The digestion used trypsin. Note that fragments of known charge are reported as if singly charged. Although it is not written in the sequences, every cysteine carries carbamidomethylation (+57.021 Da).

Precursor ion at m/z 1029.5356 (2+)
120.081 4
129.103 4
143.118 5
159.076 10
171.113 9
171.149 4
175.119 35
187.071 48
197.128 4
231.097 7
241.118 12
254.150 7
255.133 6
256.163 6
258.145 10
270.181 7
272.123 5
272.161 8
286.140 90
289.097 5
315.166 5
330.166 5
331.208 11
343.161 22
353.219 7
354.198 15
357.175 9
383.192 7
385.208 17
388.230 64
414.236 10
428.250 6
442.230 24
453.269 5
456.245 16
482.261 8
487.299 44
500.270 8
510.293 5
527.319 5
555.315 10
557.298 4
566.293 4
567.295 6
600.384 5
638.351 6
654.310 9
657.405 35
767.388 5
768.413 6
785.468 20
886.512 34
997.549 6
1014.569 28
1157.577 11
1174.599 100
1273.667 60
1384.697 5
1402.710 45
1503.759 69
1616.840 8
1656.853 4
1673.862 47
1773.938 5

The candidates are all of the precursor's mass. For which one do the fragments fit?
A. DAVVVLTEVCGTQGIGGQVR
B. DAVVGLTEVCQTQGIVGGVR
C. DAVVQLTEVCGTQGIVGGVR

DAVVGLTEVCQTQGIVGGVR (B). Matched fragment ions of the b and y series: 6 for A, 20 for B and 12 for C.

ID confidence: near certain, 99%
Marked peaks: y1 at 175.119; y3 at 331.208; y4 at 388.230; y5 at 487.299; y6 at 600.384; y7 at 657.405; y8 at 785.468; y9 at 886.512; y10 at 1014.569; y11 at 1174.599; y12 at 1273.667; y13 at 1402.710; y14 at 1503.759; y15 at 1616.840; y16 at 1673.862; b2 at 187.071; b3 at 286.140; b4 at 385.208; b5 at 442.230; b6 at 555.315; y10-NH3 at 997.549; y11-NH3 at 1157.577; y13-H2O at 1384.697; b7-H2O at 638.351; b8-H2O at 767.388; a2 at 159.076; a3 at 258.145; a5 at 414.236; a6 at 527.319; int AV-CO at 143.118; int AV at 171.113; int TE at 231.097; int GLT-H2O at 254.150; int VVG at 256.163; int AVV at 270.181; int GLT at 272.161; int CQ at 289.097; int TEV at 330.166